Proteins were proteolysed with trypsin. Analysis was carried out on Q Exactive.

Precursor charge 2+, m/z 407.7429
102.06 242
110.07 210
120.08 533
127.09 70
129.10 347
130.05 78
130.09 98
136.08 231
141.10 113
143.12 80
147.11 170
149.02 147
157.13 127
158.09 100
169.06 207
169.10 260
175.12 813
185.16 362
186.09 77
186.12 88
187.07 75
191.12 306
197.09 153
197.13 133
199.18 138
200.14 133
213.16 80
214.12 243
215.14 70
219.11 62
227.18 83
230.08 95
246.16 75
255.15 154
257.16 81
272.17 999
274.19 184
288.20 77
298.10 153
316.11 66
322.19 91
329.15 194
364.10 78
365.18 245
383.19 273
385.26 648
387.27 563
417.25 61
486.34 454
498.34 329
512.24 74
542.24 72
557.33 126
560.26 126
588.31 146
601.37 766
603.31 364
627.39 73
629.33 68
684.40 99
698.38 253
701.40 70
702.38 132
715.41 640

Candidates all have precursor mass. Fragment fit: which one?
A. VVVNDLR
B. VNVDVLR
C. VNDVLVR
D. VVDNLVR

VNDVLVR, listed as C. Looking at matched b and y ions, we get 3 for A, 6 for B, 8 for C and 4 for D.

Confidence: confident
Labelled peaks:
* 175.12 = y1
* 601.37 = y5
* 715.41 = y6
* 387.27 = y3
* 486.34 = y4
* 698.38 = y6-NH3
* 214.12 = b2
* 329.15 = b3
* 274.19 = y2
* 197.09 = b2-NH3
* 158.09 = y1-NH3
* 186.12 = a2
* 257.16 = y2-NH3